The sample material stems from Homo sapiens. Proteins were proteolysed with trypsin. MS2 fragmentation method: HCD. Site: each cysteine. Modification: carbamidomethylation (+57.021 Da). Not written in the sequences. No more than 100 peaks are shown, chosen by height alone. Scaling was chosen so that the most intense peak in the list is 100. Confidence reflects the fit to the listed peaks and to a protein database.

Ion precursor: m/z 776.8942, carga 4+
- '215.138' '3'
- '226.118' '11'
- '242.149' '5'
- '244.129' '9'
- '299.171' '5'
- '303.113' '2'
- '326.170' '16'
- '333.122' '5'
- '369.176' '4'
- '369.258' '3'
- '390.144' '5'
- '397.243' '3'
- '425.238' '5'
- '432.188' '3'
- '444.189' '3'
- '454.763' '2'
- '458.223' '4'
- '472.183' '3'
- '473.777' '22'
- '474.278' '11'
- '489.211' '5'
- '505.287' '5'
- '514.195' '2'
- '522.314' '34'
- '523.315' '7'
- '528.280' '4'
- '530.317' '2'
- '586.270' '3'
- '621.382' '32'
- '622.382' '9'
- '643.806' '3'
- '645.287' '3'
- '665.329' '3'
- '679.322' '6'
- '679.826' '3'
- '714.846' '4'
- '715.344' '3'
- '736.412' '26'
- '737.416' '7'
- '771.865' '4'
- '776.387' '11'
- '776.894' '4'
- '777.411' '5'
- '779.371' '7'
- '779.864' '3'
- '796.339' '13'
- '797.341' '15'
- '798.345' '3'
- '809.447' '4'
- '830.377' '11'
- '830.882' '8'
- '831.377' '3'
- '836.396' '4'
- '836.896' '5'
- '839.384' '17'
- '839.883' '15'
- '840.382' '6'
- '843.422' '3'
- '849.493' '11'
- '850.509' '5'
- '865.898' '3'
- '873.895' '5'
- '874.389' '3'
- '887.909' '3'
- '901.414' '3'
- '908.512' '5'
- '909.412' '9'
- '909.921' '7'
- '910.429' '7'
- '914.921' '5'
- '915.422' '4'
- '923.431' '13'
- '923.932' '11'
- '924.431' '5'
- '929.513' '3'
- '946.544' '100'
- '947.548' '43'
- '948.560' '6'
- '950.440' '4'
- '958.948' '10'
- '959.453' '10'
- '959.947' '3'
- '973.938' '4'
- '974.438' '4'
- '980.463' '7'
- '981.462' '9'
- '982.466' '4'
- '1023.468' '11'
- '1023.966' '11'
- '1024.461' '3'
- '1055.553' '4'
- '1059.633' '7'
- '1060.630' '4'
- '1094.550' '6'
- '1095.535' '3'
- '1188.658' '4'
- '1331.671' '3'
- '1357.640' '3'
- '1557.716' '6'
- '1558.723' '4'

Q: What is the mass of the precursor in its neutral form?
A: Subtract 1.00728 from the m/z and multiply the result by 4: 3103.548 Da.

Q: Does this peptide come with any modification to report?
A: No, none to report.

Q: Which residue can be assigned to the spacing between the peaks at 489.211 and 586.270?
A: A difference of 97.059 is observed; it matches proline (P), residue mass 97.053.

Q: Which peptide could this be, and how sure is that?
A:
  VSGMNPSSVVHHVSDSGPAAELPLDVPHIR, 99%

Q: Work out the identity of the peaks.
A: 226.12 (b3-H2O+) | 244.13 (b3+) | 303.11 (internal GMN) | 326.17 (internal PLD) | 369.18 (internal PAAE) | 390.14 (internal SGMN) | 425.24 (internal PLDV) | 472.18 (b5-NH3+) | 473.78 (y8++) | 474.28 (y8++ M+1) | 489.21 (b5+) | 505.29 (y4-NH3+) | 522.31 (y4+) | 523.32 (y4+ M+1) | 530.32 (y9++) | 586.27 (b6+) | 621.38 (y5+) | 622.38 (y5+ M+1) | 736.41 (y6+) | 737.42 (y6+ M+1) | 776.89 (parent++++) | 830.38 (b17-H2O++) | 830.88 (b17-H2O++ M+1) | 831.38 (b17-H2O++ M+2) | 839.38 (b17++) | 839.88 (b17++ M+1) | 840.38 (b17++ M+2) | 849.49 (y7+) | 887.91 (b18++) | 914.92 (b19-NH3++) | 915.42 (b19-NH3++ M+1) | 923.43 (b19++) | 923.93 (b19++ M+1) | 924.43 (b19++ M+2) | 929.51 (y8-NH3+) | 946.54 (y8+) | 947.55 (y8+ M+1) | 950.44 (b20-NH3++) | 958.95 (b20++) | 959.45 (b20++ M+1) | 959.95 (b20++ M+2) | 1023.47 (b21++) | 1023.97 (b21++ M+1) | 1024.46 (b21++ M+2) | 1059.63 (y9+) | 1060.63 (y9+ M+1) | 1095.54 (b11+) | 1188.66 (y10+)